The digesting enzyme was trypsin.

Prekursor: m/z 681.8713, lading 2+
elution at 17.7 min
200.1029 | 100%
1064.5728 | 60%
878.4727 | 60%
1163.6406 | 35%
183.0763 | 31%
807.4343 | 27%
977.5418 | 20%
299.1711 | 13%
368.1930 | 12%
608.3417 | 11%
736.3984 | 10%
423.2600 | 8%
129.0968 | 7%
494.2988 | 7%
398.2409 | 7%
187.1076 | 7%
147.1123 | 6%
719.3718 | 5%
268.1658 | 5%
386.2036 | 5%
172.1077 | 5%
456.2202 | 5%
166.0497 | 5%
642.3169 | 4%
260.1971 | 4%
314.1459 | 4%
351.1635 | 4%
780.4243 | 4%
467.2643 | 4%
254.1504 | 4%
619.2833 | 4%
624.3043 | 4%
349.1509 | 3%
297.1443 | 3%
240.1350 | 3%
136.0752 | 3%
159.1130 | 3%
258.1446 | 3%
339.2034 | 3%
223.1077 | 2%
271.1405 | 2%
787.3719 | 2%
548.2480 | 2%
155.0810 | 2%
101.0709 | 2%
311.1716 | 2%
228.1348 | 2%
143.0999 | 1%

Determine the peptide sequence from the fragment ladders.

Neutral mass 1361.728 Da (precursor m/z 681.8713, 2+).

y series read C-terminus first; origin at water plus a proton (19.018):
y1 147.1123: +128.0945 = K
y2 260.1971: +113.0848 = L/I
y3 423.2600: +163.0629 = Y
y4 494.2988: +71.0388 = A
y5 608.3417: +114.0429 = N
y6 736.3984: +128.0567 = Q
y7 807.4343: +71.0359 = A
y8 878.4727: +71.0384 = A
y9 977.5418: +99.0691 = V
y10 1064.5728: +87.0310 = S
y11 1163.6406: +99.0678 = V
Beyond the last y ion, up to the whole peptide (MH+): 199.09 = a gap, perhaps A + Q

b ions in order from the N-terminus, measured from a proton (1.007):
b2 200.1029: +199.0956 = a gap, perhaps A + Q
b3 299.1711: +99.0682 = V
b4 386.2036: +87.0325 = S

The steps fix (199.0956 Da)VSVAAQNAYLK, where a mass stands for residues that they leave open. Mass does not tell L from I, so L stands for either.

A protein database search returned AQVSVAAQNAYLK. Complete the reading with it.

Gap 199.0956 -> AQ (199.096)
Calculated mass 1361.730 Da; observed 1361.728 Da.

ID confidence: firm, 99%
Assignments: 147.11 y1+; 260.20 y2+; 423.26 y3+; 494.30 y4+; 608.34 y5+; 736.40 y6+; 807.43 y7+; 878.47 y8+; 977.54 y9+; 1064.57 y10+; 1163.64 y11+; 200.10 b2+; 299.17 b3+; 386.20 b4+; 719.37 y6-NH3+; 183.08 b2-NH3+; 368.19 b4-H2O+; 467.26 b5-H2O+; 172.11 a2+; 159.11 internal-VS-CO; 187.11 internal-VS; 228.13 internal-QV; 240.14 internal-SVA-H2O; 258.14 internal-SVA; 271.14 internal-AAQ; 314.15 internal-AQN; 349.15 internal-NAY; 101.07 imm Q; 136.08 imm Y